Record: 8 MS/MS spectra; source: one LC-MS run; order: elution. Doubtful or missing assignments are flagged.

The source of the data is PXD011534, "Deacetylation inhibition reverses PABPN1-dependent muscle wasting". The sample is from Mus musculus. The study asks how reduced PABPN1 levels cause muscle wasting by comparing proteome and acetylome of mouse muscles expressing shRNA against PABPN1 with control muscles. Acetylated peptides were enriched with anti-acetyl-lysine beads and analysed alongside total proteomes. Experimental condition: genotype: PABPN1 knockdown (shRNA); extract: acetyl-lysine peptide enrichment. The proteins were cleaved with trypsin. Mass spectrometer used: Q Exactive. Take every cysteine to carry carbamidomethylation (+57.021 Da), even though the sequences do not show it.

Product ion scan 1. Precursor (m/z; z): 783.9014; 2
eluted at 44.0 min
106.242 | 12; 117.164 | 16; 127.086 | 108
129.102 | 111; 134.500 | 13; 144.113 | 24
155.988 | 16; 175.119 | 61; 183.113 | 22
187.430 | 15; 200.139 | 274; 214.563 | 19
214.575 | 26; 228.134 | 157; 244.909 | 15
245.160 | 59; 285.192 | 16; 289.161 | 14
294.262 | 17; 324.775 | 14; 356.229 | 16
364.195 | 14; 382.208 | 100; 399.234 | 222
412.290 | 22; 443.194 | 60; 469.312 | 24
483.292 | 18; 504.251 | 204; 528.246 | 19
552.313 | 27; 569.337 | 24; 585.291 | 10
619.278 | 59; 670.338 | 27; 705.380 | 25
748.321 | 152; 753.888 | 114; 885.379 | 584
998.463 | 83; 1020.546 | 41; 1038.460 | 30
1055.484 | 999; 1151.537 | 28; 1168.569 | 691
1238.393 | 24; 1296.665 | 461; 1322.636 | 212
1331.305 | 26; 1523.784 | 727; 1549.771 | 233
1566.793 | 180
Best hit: NIK(+43.01)LGIHEDSQNR - highly likely
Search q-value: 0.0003
Organism: Mus musculus
Peak assignments:
106.242 | 12 <?>; 117.164 | 16 <?>; 127.086 | 108 <?>
129.102 | 111 <?>; 134.500 | 13 <?>; 144.113 | 24 <?>
155.988 | 16 <?>; 175.119 | 61 <y1>; 183.113 | 22 <?>
187.430 | 15 <?>; 200.139 | 274 <a2>; 214.563 | 19 <?>
214.575 | 26 <?>; 228.134 | 157 <b2>; 244.909 | 15 <?>
245.160 | 59 <?>; 285.192 | 16 <internal IK(+43.01)>; 289.161 | 14 <y2>
294.262 | 17 <?>; 324.775 | 14 <?>; 356.229 | 16 <?>
364.195 | 14 <?>; 382.208 | 100 <b3-NH3>; 399.234 | 222 <b3>
412.290 | 22 <?>; 443.194 | 60 <y7++>; 469.312 | 24 <?>
483.292 | 18 <?>; 504.251 | 204 <y4>; 528.246 | 19 <y9++>
552.313 | 27 <b5-NH3>; 569.337 | 24 <b5>; 585.291 | 10 <?>
619.278 | 59 <y5>; 670.338 | 27 <y11++>; 705.380 | 25 <?>
748.321 | 152 <y6>; 753.888 | 114 <?>; 885.379 | 584 <y7>
998.463 | 83 <y8>; 1020.546 | 41 <?>; 1038.460 | 30 <y9-NH3>
1055.484 | 999 <y9>; 1151.537 | 28 <y10-NH3>; 1168.569 | 691 <y10>
1238.393 | 24 <?>; 1296.665 | 461 <?>; 1322.636 | 212 <y11-NH3>
1331.305 | 26 <?>; 1523.784 | 727 <?>; 1549.771 | 233 <?>
1566.793 | 180 <parent>

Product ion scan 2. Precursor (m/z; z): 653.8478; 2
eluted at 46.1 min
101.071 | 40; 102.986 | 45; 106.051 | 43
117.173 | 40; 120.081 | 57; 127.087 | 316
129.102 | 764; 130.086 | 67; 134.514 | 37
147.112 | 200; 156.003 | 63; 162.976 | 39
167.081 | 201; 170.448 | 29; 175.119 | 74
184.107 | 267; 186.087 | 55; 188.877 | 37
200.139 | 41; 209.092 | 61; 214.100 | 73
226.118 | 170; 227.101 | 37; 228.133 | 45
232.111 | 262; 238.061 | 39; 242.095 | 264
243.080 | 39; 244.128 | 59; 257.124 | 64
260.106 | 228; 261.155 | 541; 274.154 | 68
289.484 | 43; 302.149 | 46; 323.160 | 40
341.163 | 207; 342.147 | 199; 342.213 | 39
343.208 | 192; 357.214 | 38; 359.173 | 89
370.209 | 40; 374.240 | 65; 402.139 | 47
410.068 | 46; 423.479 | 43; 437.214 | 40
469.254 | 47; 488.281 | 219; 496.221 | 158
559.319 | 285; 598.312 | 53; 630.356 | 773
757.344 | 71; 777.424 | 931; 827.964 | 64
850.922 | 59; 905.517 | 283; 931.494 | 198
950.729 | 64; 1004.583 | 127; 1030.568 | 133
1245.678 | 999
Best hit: QMVK(+42.01)FAANINK at M+1 - highly likely
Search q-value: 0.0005
Organism: Mus musculus
Peak assignments:
101.071 | 40 <a1>; 102.986 | 45 <?>; 106.051 | 43 <?>
117.173 | 40 <?>; 120.081 | 57 <imm. F>; 127.087 | 316 <?>
129.102 | 764 <y1-H2O>; 130.086 | 67 <y1-NH3>; 134.514 | 37 <?>
147.112 | 200 <y1>; 156.003 | 63 <?>; 162.976 | 39 <?>
167.081 | 201 <?>; 170.448 | 29 <?>; 175.119 | 74 <?>
184.107 | 267 <?>; 186.087 | 55 <internal AN>; 188.877 | 37 <?>
200.139 | 41 <internal NI-CO>; 209.092 | 61 <?>; 214.100 | 73 <?>
226.118 | 170 <?>; 227.101 | 37 <?>; 228.133 | 45 <internal NI>
232.111 | 262 <a2>; 238.061 | 39 <?>; 242.095 | 264 <b2-H2O>
243.080 | 39 <b2-NH3>; 244.128 | 59 <y2-NH3>; 257.124 | 64 <internal AAN>
260.106 | 228 <b2>; 261.155 | 541 <y2>; 274.154 | 68 <?>
289.484 | 43 <?>; 302.149 | 46 <?>; 323.160 | 40 <?>
341.163 | 207 <b3-H2O>; 342.147 | 199 <b3-NH3>; 342.213 | 39 <?>
343.208 | 192 <?>; 357.214 | 38 <y3-NH3>; 359.173 | 89 <b3>
370.209 | 40 <internal AANI>; 374.240 | 65 <y3>; 402.139 | 47 <?>
410.068 | 46 <?>; 423.479 | 43 <?>; 437.214 | 40 <?>
469.254 | 47 <?>; 488.281 | 219 <y4>; 496.221 | 158 <?>
559.319 | 285 <y5>; 598.312 | 53 <?>; 630.356 | 773 <y6>
757.344 | 71 <?>; 777.424 | 931 <y7>; 827.964 | 64 <?>
850.922 | 59 <?>; 905.517 | 283 <?>; 931.494 | 198 <?>
950.729 | 64 <?>; 1004.583 | 127 <?>; 1030.568 | 133 <?>
1245.678 | 999 <?>

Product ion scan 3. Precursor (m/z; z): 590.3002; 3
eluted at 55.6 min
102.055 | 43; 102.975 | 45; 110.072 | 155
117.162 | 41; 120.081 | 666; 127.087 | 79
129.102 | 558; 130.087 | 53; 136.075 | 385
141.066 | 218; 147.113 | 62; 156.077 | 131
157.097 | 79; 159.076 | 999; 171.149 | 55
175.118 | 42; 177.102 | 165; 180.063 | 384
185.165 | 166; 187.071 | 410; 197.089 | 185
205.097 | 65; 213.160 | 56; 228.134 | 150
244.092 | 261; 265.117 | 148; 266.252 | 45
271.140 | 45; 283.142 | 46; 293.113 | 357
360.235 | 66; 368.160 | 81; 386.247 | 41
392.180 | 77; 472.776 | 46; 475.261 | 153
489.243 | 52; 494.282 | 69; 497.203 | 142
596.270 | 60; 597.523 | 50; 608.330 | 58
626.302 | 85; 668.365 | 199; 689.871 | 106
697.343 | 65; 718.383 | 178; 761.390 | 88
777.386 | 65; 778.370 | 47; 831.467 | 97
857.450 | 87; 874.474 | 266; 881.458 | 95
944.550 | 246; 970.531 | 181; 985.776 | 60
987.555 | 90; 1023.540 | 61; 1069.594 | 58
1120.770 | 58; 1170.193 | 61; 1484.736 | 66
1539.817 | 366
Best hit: DAGFYEVILK(+43.01)DDRGK - highly likely
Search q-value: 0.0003
Organism: Mus musculus
Peak assignments:
102.055 | 43 <imm. E>; 102.975 | 45 <?>; 110.072 | 155 <?>
117.162 | 41 <?>; 120.081 | 666 <imm. F>; 127.087 | 79 <?>
129.102 | 558 <y1-H2O>; 130.087 | 53 <y1-NH3>; 136.075 | 385 <imm. Y>
141.066 | 218 <?>; 147.113 | 62 <y1>; 156.077 | 131 <?>
157.097 | 79 <?>; 159.076 | 999 <a2>; 171.149 | 55 <?>
175.118 | 42 <?>; 177.102 | 165 <internal GF-CO>; 180.063 | 384 <?>
185.165 | 166 <internal VI-CO>; 187.071 | 410 <b2>; 197.089 | 185 <?>
205.097 | 65 <internal GF>; 213.160 | 56 <internal VI>; 228.134 | 150 <?>
244.092 | 261 <b3>; 265.117 | 148 <internal YE-CO>; 266.252 | 45 <?>
271.140 | 45 <?>; 283.142 | 46 <?>; 293.113 | 357 <internal YE>
360.235 | 66 <y3>; 368.160 | 81 <internal GFY>; 386.247 | 41 <?>
392.180 | 77 <internal YEV>; 472.776 | 46 <?>; 475.261 | 153 <y4>
489.243 | 52 <?>; 494.282 | 69 <y8++>; 497.203 | 142 <internal GFYE>
596.270 | 60 <?>; 597.523 | 50 <?>; 608.330 | 58 <?>
626.302 | 85 <?>; 668.365 | 199 <?>; 689.871 | 106 <y11++>
697.343 | 65 <?>; 718.383 | 178 <?>; 761.390 | 88 <y6>
777.386 | 65 <?>; 778.370 | 47 <?>; 831.467 | 97 <?>
857.450 | 87 <y7-NH3>; 874.474 | 266 <y7>; 881.458 | 95 <?>
944.550 | 246 <?>; 970.531 | 181 <y8-NH3>; 985.776 | 60 <?>
987.555 | 90 <y8>; 1023.540 | 61 <?>; 1069.594 | 58 <y9-NH3>
1120.770 | 58 <?>; 1170.193 | 61 <?>; 1484.736 | 66 <?>
1539.817 | 366 <?>

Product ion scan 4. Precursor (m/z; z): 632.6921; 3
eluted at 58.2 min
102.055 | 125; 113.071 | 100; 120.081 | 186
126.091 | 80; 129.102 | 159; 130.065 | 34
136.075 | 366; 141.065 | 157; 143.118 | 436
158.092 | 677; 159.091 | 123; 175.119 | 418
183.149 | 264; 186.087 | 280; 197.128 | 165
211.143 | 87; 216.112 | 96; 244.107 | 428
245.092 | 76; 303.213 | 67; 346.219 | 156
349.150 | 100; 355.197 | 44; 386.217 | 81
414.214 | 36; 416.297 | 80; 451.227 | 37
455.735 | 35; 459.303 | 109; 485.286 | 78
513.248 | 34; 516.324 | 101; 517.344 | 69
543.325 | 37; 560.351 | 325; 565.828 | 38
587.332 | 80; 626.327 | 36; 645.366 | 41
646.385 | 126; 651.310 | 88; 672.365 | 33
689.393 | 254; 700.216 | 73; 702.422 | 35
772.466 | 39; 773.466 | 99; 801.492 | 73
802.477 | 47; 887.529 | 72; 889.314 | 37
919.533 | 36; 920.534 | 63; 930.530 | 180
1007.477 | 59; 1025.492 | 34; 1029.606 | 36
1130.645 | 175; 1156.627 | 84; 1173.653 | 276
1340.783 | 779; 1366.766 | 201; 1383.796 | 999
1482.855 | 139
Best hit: GIGWVPIGSVEVEK(+43.01)VKR - about even; alternatively GIGWVPIGSVEVEKVK(+43.01)R - about even
Organism: Mus musculus
Peak assignments for the leading candidate:
102.055 | 125 <imm. E>; 113.071 | 100 <?>; 120.081 | 186 <?>
126.091 | 80 <?>; 129.102 | 159 <?>; 130.065 | 34 <?>
136.075 | 366 <?>; 141.065 | 157 <?>; 143.118 | 436 <a2>
158.092 | 677 <y1-NH3>; 159.091 | 123 <imm. W>; 175.119 | 418 <y1>
183.149 | 264 <?>; 186.087 | 280 <?>; 197.128 | 165 <?>
211.143 | 87 <?>; 216.112 | 96 <?>; 244.107 | 428 <?>
245.092 | 76 <?>; 303.213 | 67 <y2>; 346.219 | 156 <?>
349.150 | 100 <?>; 355.197 | 44 <internal PIGS>; 386.217 | 81 <a4>
414.214 | 36 <b4>; 416.297 | 80 <?>; 451.227 | 37 <?>
455.735 | 35 <?>; 459.303 | 109 <?>; 485.286 | 78 <?>
513.248 | 34 <?>; 516.324 | 101 <?>; 517.344 | 69 <?>
543.325 | 37 <?>; 560.351 | 325 <?>; 565.828 | 38 <?>
587.332 | 80 <y10++>; 626.327 | 36 <?>; 645.366 | 41 <?>
646.385 | 126 <?>; 651.310 | 88 <?>; 672.365 | 33 <?>
689.393 | 254 <?>; 700.216 | 73 <?>; 702.422 | 35 <y5>
772.466 | 39 <?>; 773.466 | 99 <?>; 801.492 | 73 <y6>
802.477 | 47 <?>; 887.529 | 72 <?>; 889.314 | 37 <?>
919.533 | 36 <?>; 920.534 | 63 <?>; 930.530 | 180 <y7>
1007.477 | 59 <?>; 1025.492 | 34 <?>; 1029.606 | 36 <y8>
1130.645 | 175 <?>; 1156.627 | 84 <y10-NH3>; 1173.653 | 276 <y10>
1340.783 | 779 <?>; 1366.766 | 201 <y12-NH3>; 1383.796 | 999 <y12>
1482.855 | 139 <y13>

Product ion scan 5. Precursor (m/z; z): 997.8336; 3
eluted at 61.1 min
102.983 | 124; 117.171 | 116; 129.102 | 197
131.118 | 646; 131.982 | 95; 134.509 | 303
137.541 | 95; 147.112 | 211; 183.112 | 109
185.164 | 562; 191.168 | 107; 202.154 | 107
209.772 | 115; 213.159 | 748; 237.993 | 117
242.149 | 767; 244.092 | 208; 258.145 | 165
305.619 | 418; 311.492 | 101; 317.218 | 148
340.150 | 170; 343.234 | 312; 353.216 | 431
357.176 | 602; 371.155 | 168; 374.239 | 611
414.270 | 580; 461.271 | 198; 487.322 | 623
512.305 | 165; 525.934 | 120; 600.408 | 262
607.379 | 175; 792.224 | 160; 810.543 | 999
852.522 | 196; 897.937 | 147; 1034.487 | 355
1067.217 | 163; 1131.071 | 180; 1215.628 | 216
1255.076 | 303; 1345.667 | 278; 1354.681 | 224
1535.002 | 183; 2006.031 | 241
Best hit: LQDYTGVEK(+42.01)DEVILQCEISKADAPVK at M+1 - about even
Peak assignments:
102.983 | 124 <?>; 117.171 | 116 <?>; 129.102 | 197 <y1-H2O>
131.118 | 646 <?>; 131.982 | 95 <?>; 134.509 | 303 <?>
137.541 | 95 <?>; 147.112 | 211 <y1>; 183.112 | 109 <?>
185.164 | 562 <?>; 191.168 | 107 <?>; 202.154 | 107 <?>
209.772 | 115 <?>; 213.159 | 748 <?>; 237.993 | 117 <?>
242.149 | 767 <b2>; 244.092 | 208 <?>; 258.145 | 165 <internal TGV>
305.619 | 418 <?>; 311.492 | 101 <?>; 317.218 | 148 <?>
340.150 | 170 <b3-NH3>; 343.234 | 312 <y3>; 353.216 | 431 <?>
357.176 | 602 <b3>; 371.155 | 168 <?>; 374.239 | 611 <?>
414.270 | 580 <y4>; 461.271 | 198 <?>; 487.322 | 623 <?>
512.305 | 165 <?>; 525.934 | 120 <?>; 600.408 | 262 <?>
607.379 | 175 <?>; 792.224 | 160 <?>; 810.543 | 999 <?>
852.522 | 196 <?>; 897.937 | 147 <?>; 1034.487 | 355 <?>
1067.217 | 163 <?>; 1131.071 | 180 <?>; 1215.628 | 216 <?>
1255.076 | 303 <?>; 1345.667 | 278 <y12>; 1354.681 | 224 <?>
1535.002 | 183 <?>; 2006.031 | 241 <?>

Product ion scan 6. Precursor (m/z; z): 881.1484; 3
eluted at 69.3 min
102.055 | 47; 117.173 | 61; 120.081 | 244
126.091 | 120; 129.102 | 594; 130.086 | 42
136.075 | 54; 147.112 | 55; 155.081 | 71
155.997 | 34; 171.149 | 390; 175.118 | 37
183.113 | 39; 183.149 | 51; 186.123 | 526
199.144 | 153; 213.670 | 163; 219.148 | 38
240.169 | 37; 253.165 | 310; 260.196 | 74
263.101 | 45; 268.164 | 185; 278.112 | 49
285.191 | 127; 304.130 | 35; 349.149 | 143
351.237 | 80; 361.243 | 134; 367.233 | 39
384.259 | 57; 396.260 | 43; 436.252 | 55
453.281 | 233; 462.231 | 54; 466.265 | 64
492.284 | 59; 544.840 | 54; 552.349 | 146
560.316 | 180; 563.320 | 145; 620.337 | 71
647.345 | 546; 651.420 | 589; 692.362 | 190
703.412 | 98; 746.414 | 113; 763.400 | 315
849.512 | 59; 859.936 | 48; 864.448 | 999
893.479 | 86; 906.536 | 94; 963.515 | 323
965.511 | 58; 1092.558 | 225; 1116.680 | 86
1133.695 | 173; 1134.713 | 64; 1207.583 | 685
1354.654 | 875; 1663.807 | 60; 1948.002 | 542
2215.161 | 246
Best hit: VVGKPGIPTGPIK(+42.01)FDEVTAEAMTLK at M+1 - almost certain
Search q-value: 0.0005
Organism: Mus musculus
Peak assignments:
102.055 | 47 <imm. E>; 117.173 | 61 <?>; 120.081 | 244 <imm. F>
126.091 | 120 <imm. K(ac)-NH3>; 129.102 | 594 <y1-H2O>; 130.086 | 42 <y1-NH3>
136.075 | 54 <?>; 147.112 | 55 <y1>; 155.081 | 71 <internal PG>
155.997 | 34 <?>; 171.149 | 390 <a2>; 175.118 | 37 <?>
183.113 | 39 <?>; 183.149 | 51 <?>; 186.123 | 526 <internal GK>
199.144 | 153 <b2>; 213.670 | 163 <?>; 219.148 | 38 <?>
240.169 | 37 <?>; 253.165 | 310 <?>; 260.196 | 74 <y2>
263.101 | 45 <internal FD>; 268.164 | 185 <internal PGI>; 278.112 | 49 <?>
285.191 | 127 <internal VGK>; 304.130 | 35 <internal AMT>; 349.149 | 143 <?>
351.237 | 80 <?>; 361.243 | 134 <y3>; 367.233 | 39 <b4-NH3>
384.259 | 57 <b4>; 396.260 | 43 <internal KPGI>; 436.252 | 55 <?>
453.281 | 233 <?>; 462.231 | 54 <?>; 466.265 | 64 <internal PGIPT>
492.284 | 59 <y4>; 544.840 | 54 <?>; 552.349 | 146 <?>
560.316 | 180 <?>; 563.320 | 145 <y5>; 620.337 | 71 <?>
647.345 | 546 <?>; 651.420 | 589 <b7>; 692.362 | 190 <y6>
703.412 | 98 <?>; 746.414 | 113 <?>; 763.400 | 315 <y7>
849.512 | 59 <b9>; 859.936 | 48 <?>; 864.448 | 999 <y8>
893.479 | 86 <?>; 906.536 | 94 <b10>; 963.515 | 323 <y9>
965.511 | 58 <?>; 1092.558 | 225 <y10>; 1116.680 | 86 <b12>
1133.695 | 173 <?>; 1134.713 | 64 <?>; 1207.583 | 685 <y11>
1354.654 | 875 <y12>; 1663.807 | 60 <?>; 1948.002 | 542 <?>
2215.161 | 246 <?>

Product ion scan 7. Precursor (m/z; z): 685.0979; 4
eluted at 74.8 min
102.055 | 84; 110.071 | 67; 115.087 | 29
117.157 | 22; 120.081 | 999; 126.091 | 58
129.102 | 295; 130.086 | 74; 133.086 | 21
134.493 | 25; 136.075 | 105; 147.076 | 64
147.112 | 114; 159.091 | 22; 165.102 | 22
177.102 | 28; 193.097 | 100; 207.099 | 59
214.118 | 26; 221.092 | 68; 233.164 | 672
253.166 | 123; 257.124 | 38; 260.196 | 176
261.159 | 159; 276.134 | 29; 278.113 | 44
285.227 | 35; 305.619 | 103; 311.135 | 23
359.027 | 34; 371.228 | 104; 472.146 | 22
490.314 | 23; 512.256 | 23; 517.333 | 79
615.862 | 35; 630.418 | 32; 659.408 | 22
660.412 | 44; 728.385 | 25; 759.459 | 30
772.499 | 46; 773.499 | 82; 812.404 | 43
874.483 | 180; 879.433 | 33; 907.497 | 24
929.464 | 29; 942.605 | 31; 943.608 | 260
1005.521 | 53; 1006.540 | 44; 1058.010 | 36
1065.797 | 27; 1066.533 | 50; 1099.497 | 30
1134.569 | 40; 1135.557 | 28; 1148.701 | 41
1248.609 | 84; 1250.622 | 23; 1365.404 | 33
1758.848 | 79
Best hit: FLSSK(+42.01)FQVHQMLNEMDELKELK at M+1 - almost certain
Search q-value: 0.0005
Organism: Mus musculus
Peak assignments:
102.055 | 84 <imm. E>; 110.071 | 67 <imm. H>; 115.087 | 29 <?>
117.157 | 22 <?>; 120.081 | 999 <imm. F>; 126.091 | 58 <imm. K(ac)-NH3>
129.102 | 295 <y1-H2O>; 130.086 | 74 <y1-NH3>; 133.086 | 21 <?>
134.493 | 25 <?>; 136.075 | 105 <?>; 147.076 | 64 <?>
147.112 | 114 <y1>; 159.091 | 22 <?>; 165.102 | 22 <?>
177.102 | 28 <?>; 193.097 | 100 <?>; 207.099 | 59 <?>
214.118 | 26 <?>; 221.092 | 68 <?>; 233.164 | 672 <a2>
253.166 | 123 <?>; 257.124 | 38 <?>; 260.196 | 176 <y2>
261.159 | 159 <b2>; 276.134 | 29 <internal FQ>; 278.113 | 44 <?>
285.227 | 35 <?>; 305.619 | 103 <?>; 311.135 | 23 <?>
359.027 | 34 <?>; 371.228 | 104 <y3-H2O>; 472.146 | 22 <?>
490.314 | 23 <?>; 512.256 | 23 <?>; 517.333 | 79 <y4>
615.862 | 35 <?>; 630.418 | 32 <y5>; 659.408 | 22 <?>
660.412 | 44 <?>; 728.385 | 25 <?>; 759.459 | 30 <y6>
772.499 | 46 <?>; 773.499 | 82 <?>; 812.404 | 43 <?>
874.483 | 180 <y7>; 879.433 | 33 <y14++>; 907.497 | 24 <?>
929.464 | 29 <?>; 942.605 | 31 <?>; 943.608 | 260 <?>
1005.521 | 53 <y8>; 1006.540 | 44 <?>; 1058.010 | 36 <y17-NH3++>
1065.797 | 27 <?>; 1066.533 | 50 <y17++>; 1099.497 | 30 <?>
1134.569 | 40 <y9>; 1135.557 | 28 <?>; 1148.701 | 41 <?>
1248.609 | 84 <y10>; 1250.622 | 23 <?>; 1365.404 | 33 <?>
1758.848 | 79 <?>

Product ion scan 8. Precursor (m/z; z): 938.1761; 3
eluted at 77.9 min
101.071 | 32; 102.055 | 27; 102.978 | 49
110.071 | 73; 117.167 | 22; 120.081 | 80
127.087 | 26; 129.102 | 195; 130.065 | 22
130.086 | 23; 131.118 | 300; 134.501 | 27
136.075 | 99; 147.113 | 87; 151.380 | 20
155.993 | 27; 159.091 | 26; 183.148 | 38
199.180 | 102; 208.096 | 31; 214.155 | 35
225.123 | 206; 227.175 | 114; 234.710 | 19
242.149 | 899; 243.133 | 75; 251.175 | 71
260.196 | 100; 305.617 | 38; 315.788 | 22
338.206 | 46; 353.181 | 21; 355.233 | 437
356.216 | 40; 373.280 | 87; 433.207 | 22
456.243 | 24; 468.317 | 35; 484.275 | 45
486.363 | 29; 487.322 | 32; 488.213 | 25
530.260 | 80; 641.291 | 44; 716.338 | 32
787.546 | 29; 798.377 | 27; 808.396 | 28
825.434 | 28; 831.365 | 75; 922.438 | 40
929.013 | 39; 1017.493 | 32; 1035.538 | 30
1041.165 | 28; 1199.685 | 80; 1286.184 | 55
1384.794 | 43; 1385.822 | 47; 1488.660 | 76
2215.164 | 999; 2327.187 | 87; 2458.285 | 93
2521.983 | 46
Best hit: LQLLEPFDK(+43.01)WDGKDLEDLQILIK - less likely
Peak assignments:
101.071 | 32 <imm. Q>; 102.055 | 27 <imm. E>; 102.978 | 49 <?>
110.071 | 73 <?>; 117.167 | 22 <?>; 120.081 | 80 <imm. F>
127.087 | 26 <?>; 129.102 | 195 <y1-H2O>; 130.065 | 22 <?>
130.086 | 23 <y1-NH3>; 131.118 | 300 <?>; 134.501 | 27 <?>
136.075 | 99 <?>; 147.113 | 87 <y1>; 151.380 | 20 <?>
155.993 | 27 <?>; 159.091 | 26 <imm. W>; 183.148 | 38 <?>
199.180 | 102 <internal LL-CO>; 208.096 | 31 <?>; 214.155 | 35 <a2>
225.123 | 206 <b2-NH3>; 227.175 | 114 <internal LL>; 234.710 | 19 <?>
242.149 | 899 <b2>; 243.133 | 75 <internal LE>; 251.175 | 71 <?>
260.196 | 100 <y2>; 305.617 | 38 <?>; 315.788 | 22 <?>
338.206 | 46 <b3-NH3>; 353.181 | 21 <?>; 355.233 | 437 <b3>
356.216 | 40 <internal LLE>; 373.280 | 87 <y3>; 433.207 | 22 <?>
456.243 | 24 <?>; 468.317 | 35 <b4>; 484.275 | 45 <internal QLLE>
486.363 | 29 <y4>; 487.322 | 32 <?>; 488.213 | 25 <?>
530.260 | 80 <?>; 641.291 | 44 <?>; 716.338 | 32 <?>
787.546 | 29 <?>; 798.377 | 27 <?>; 808.396 | 28 <?>
825.434 | 28 <?>; 831.365 | 75 <?>; 922.438 | 40 <?>
929.013 | 39 <y15++>; 1017.493 | 32 <?>; 1035.538 | 30 <?>
1041.165 | 28 <?>; 1199.685 | 80 <y10>; 1286.184 | 55 <y21++>
1384.794 | 43 <y12>; 1385.822 | 47 <?>; 1488.660 | 76 <?>
2215.164 | 999 <?>; 2327.187 | 87 <?>; 2458.285 | 93 <y20>
2521.983 | 46 <?>